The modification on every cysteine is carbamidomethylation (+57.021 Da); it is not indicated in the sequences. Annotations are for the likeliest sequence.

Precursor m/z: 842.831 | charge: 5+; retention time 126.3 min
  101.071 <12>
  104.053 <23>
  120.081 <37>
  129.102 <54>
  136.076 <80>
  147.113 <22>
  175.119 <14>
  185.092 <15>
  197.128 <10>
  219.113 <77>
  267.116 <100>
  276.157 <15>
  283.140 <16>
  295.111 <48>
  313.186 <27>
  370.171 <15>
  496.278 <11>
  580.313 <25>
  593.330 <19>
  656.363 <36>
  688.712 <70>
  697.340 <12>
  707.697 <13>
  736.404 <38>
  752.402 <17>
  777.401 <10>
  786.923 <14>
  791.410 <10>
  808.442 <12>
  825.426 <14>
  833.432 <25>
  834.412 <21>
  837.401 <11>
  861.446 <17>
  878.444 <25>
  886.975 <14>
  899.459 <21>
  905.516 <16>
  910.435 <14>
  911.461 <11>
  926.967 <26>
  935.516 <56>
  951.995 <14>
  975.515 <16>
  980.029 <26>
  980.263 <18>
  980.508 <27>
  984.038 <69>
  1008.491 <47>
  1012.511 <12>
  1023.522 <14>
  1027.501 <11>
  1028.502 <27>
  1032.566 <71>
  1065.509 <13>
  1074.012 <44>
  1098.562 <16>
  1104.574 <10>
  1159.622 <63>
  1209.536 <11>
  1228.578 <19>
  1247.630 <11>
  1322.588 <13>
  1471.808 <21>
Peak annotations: Imm-Q 101.071 | Imm-M 104.053 | Imm-F 120.081 | y1-H2O 129.102 | Imm-Y 136.076 | y1 147.113 | internal-SP 185.092 | internal-PV 197.128 | a2 267.116 | y2 276.157 | internal-PGQ 283.140 | b2 295.111 | internal-PSK 313.186 | internal-PGQS 370.171 | y9²⁺ 496.278 | y11²⁺ 580.313 | internal-PPPSLT 593.330 | y19³⁺ 656.363 | y20³⁺ 688.712 | y14²⁺ 736.404 | y15²⁺ 786.923 | y7 791.410 | y8 878.444 | y17²⁺ 886.975 | b16²⁺ 910.435 | y18²⁺ 935.516 | y19-NH3²⁺ 975.515 | y19²⁺ 984.038 | b18²⁺ 1008.491 | y20²⁺ 1032.566 | b19-NH3²⁺ 1065.509 | b19²⁺ 1074.012 | y11 1159.622 | b11 1322.588 | y14 1471.808
Putative peptide: YMIDMFVHGDLKPGQSPVMPPPSLTPSKPALSTTALEEK
How sure: very likely
Modified residues: none; Formula: C189H301N45O57S3; Bonds covered: 16 of 38; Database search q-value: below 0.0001

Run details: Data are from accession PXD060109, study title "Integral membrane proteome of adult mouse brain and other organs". Sample species: Mus musculus. Sample details: genotype: wild type; material: skeletal muscle; extract: integral membrane fraction (carbonate-extracted); time: adult. Proteins were subjected to digestion with trypsin.